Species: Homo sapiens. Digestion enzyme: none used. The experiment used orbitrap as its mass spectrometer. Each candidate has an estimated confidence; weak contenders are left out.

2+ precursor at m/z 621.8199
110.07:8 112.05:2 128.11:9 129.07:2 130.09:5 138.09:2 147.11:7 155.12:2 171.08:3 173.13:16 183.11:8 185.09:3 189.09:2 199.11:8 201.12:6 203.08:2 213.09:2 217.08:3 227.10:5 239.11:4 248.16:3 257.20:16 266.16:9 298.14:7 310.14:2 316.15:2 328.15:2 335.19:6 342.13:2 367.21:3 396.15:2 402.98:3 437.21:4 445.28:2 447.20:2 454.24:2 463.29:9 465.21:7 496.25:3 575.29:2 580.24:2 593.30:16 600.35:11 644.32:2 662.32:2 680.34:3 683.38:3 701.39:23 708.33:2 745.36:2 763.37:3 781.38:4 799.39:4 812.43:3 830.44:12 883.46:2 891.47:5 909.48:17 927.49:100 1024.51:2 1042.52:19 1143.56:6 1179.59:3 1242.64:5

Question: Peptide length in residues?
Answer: It has 11 residues.

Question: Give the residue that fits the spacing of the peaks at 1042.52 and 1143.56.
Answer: The interval measures 101.04 and matches threonine (T), residue mass 101.05.

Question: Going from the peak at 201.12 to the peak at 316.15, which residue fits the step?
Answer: The spacing comes out at 115.03. That corresponds to aspartate (D), residue mass 115.03.

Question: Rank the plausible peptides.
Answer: VTDPETHKSTK [99%]

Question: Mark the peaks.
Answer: 110.07 is imm(H) | 130.09 is y1-NH3 | 147.11 is y1 | 171.08 is int ST-H2O | 173.13 is a2 | 183.11 is b2-H2O | 185.09 is int DP-CO | 189.09 is int ST | 199.11 is int PE-CO | 201.12 is b2 | 213.09 is int DP | 217.08 is int TD | 227.10 is int PE | 239.11 is int TH | 248.16 is y2 | 266.16 is int HK | 298.14 is b3-H2O | 310.14 is int PET-H2O | 316.15 is b3 | 328.15 is int PET | 335.19 is y3 | 342.13 is int DPE | 367.21 is int THK | 445.28 is y4-H2O | 454.24 is int THKS | 463.29 is y4 | 465.21 is int PETH | 496.25 is int ETHK | 593.30 is int PETHK | 600.35 is y5 | 680.34 is int PETHKS | 683.38 is y6-H2O | 701.39 is y6 | 812.43 is y7-H2O | 830.44 is y7 | 909.48 is y8-H2O | 927.49 is y8 | 1024.51 is y9-H2O | 1042.52 is y9 | 1143.56 is y10 | 1242.64 is precursor

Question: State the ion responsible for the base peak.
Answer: You are looking at y8 at m/z 927.49, which corresponds to the last 8 residues (PETHKSTK), charge 1+.

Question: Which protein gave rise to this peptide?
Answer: FXYD domain-containing ion transport regulator 5 (FXYD5, Q96DB9), residues 86 to 96.